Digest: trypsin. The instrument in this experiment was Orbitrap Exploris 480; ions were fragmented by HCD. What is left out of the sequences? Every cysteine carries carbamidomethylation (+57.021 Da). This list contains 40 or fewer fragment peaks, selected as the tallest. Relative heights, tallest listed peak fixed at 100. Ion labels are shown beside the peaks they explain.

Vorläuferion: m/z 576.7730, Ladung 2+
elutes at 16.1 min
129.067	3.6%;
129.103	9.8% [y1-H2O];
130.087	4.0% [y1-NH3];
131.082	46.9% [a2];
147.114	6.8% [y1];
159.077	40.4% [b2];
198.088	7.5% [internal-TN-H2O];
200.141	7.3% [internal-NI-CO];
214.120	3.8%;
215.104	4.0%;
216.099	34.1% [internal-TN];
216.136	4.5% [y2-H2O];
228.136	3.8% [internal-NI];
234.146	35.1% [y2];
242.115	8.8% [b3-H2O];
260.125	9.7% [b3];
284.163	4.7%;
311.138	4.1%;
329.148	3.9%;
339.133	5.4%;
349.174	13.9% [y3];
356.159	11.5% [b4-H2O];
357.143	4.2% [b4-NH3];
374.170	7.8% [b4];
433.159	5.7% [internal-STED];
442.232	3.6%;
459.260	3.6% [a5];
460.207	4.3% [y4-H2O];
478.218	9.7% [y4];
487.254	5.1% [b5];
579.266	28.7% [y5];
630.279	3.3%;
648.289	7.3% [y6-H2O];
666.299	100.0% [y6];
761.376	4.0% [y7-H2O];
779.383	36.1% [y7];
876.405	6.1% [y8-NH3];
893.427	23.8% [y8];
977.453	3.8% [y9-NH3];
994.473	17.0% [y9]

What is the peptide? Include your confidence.
SATNISTEDSK
Probability correct: 99%
Also possible: none in contention

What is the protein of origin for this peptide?
Uncharacterized protein LOC113496765 (LOC113496765, A0A7E5VU75), residues 17 to 27 (other genes whose proteins hold it: 1).

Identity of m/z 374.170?
It is b4 at m/z 374.170: the first 4 residues (SATN), charge 1+.